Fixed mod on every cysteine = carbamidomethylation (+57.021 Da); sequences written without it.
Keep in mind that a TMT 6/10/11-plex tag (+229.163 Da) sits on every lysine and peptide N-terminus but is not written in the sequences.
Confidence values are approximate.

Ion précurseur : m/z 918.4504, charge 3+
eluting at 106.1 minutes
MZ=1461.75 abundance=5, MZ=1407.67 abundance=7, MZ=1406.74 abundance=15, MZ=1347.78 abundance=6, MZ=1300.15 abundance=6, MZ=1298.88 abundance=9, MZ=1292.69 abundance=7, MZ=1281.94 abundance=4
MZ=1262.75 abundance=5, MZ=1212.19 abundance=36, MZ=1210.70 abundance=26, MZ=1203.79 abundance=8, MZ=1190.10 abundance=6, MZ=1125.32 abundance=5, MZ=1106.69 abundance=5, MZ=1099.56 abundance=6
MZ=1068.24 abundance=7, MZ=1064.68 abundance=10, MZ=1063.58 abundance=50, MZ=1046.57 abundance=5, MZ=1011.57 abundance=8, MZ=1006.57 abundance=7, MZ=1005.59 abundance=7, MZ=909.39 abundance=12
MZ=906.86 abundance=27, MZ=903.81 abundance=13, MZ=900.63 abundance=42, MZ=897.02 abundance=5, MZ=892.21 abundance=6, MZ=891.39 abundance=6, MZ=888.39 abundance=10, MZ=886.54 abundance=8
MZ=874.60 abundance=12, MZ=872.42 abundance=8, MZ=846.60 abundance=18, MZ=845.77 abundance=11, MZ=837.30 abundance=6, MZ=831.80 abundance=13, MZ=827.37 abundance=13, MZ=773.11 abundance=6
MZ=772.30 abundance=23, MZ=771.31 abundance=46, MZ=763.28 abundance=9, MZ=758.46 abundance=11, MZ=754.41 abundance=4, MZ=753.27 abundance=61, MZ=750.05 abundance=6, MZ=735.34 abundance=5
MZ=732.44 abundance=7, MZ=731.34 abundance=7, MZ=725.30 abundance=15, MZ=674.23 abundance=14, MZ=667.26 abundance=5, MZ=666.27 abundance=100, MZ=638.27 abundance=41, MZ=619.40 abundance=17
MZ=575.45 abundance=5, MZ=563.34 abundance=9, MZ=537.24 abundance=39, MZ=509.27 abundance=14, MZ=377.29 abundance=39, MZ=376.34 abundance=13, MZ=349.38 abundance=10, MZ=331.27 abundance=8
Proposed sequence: TPQMGFNTWNHFGCNINEK (firm)
Calculated monoisotopic mass: 2752.3256 Da; Error: +1.4 ppm; Cleavages seen: 14 of 18; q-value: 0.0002; Organism: Paratrimastix pyriformis; Precursor neutral mass: 2752.329 Da
Peaks accounted for:
MZ=1461.75 abundance=5 assignment=y10, MZ=1407.67 abundance=7 assignment=b10+i, MZ=1406.74 abundance=15 assignment=b10, MZ=1347.78 abundance=6 assignment=y9, MZ=1300.15 abundance=6 assignment=?, MZ=1298.88 abundance=9 assignment=?, MZ=1292.69 abundance=7 assignment=b9, MZ=1281.94 abundance=4 assignment=?
MZ=1262.75 abundance=5 assignment=?, MZ=1212.19 abundance=36 assignment=y18²⁺, MZ=1210.70 abundance=26 assignment=y8, MZ=1203.79 abundance=8 assignment=?, MZ=1190.10 abundance=6 assignment=?, MZ=1125.32 abundance=5 assignment=b17²⁺, MZ=1106.69 abundance=5 assignment=b8, MZ=1099.56 abundance=6 assignment=y16²⁺
MZ=1068.24 abundance=7 assignment=b16²⁺, MZ=1064.68 abundance=10 assignment=y7+i, MZ=1063.58 abundance=50 assignment=y7, MZ=1046.57 abundance=5 assignment=y7-NH3, MZ=1011.57 abundance=8 assignment=b15²⁺, MZ=1006.57 abundance=7 assignment=?, MZ=1005.59 abundance=7 assignment=?, MZ=909.39 abundance=12 assignment=?
MZ=906.86 abundance=27 assignment=?, MZ=903.81 abundance=13 assignment=?, MZ=900.63 abundance=42 assignment=?, MZ=897.02 abundance=5 assignment=?, MZ=892.21 abundance=6 assignment=?, MZ=891.39 abundance=6 assignment=b6, MZ=888.39 abundance=10 assignment=?, MZ=886.54 abundance=8 assignment=?
MZ=874.60 abundance=12 assignment=b13²⁺, MZ=872.42 abundance=8 assignment=?, MZ=846.60 abundance=18 assignment=y5, MZ=845.77 abundance=11 assignment=b12²⁺, MZ=837.30 abundance=6 assignment=?, MZ=831.80 abundance=13 assignment=?, MZ=827.37 abundance=13 assignment=?, MZ=773.11 abundance=6 assignment=?
MZ=772.30 abundance=23 assignment=?, MZ=771.31 abundance=46 assignment=?, MZ=763.28 abundance=9 assignment=?, MZ=758.46 abundance=11 assignment=?, MZ=754.41 abundance=4 assignment=?, MZ=753.27 abundance=61 assignment=?, MZ=750.05 abundance=6 assignment=?, MZ=735.34 abundance=5 assignment=?
MZ=732.44 abundance=7 assignment=?, MZ=731.34 abundance=7 assignment=y10²⁺, MZ=725.30 abundance=15 assignment=?, MZ=674.23 abundance=14 assignment=y9²⁺, MZ=667.26 abundance=5 assignment=?, MZ=666.27 abundance=100 assignment=?, MZ=638.27 abundance=41 assignment=?, MZ=619.40 abundance=17 assignment=y3
MZ=575.45 abundance=5 assignment=?, MZ=563.34 abundance=9 assignment=?, MZ=537.24 abundance=39 assignment=?, MZ=509.27 abundance=14 assignment=?, MZ=377.29 abundance=39 assignment=?, MZ=376.34 abundance=13 assignment=y1, MZ=349.38 abundance=10 assignment=?, MZ=331.27 abundance=8 assignment=b1

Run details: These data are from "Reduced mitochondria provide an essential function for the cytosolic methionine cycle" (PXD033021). The analysed material came from Paratrimastix pyriformis. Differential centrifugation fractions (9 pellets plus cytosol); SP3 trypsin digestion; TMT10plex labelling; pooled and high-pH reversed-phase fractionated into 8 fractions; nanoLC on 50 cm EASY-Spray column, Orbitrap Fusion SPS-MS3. Recorded for this sample: material: cells; tmt channels: differential centrifugation subcellular fractions (LOPIT). Protein digestion was performed with trypsin. These are CID spectra acquired on Orbitrap Fusion. Expect fragment mass errors of up to 0.5 m/z.